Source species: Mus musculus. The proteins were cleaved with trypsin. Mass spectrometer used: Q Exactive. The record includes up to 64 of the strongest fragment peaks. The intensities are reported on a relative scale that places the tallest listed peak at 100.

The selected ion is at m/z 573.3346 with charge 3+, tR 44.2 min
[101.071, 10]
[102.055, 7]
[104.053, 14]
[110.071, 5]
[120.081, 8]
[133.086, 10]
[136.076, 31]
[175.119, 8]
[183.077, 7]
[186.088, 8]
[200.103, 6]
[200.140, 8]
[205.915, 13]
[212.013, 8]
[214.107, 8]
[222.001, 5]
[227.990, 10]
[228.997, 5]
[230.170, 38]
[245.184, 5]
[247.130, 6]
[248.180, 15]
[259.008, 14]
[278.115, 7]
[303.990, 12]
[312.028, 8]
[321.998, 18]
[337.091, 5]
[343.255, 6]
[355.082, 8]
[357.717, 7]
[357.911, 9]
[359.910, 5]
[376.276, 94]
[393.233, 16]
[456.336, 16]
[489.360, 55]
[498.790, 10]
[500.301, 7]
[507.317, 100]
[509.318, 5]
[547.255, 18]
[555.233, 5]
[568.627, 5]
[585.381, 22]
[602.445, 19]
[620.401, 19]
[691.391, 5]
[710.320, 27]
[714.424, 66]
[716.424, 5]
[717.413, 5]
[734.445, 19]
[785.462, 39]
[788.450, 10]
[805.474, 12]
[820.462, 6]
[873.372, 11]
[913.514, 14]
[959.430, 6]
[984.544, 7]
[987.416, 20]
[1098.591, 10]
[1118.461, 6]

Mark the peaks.
376.28 = y1; 507.32 = y2; 620.40 = y3; 734.45 = y4; 805.47 = y5; 343.26 = b1; 456.34 = b2; 585.38 = b3; 714.42 = b4; 785.46 = b5; 913.51 = b6; 1098.59 = b8; 717.41 = y4-NH3; 788.45 = y5-NH3; 186.09 = internal AN; 200.10 = internal AQ; 101.07 = Imm-Q; 102.06 = Imm-E; 104.05 = Imm-M; 230.17 = whole tag

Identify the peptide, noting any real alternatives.
[TMT6plex]-LLEEAQANIMK[TMT6plex]
Assignment confidence: 99%

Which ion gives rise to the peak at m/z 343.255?
What appears at m/z 343.255 is b1, namely the first residue (L), charge 1+.

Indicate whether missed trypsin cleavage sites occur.
There are none.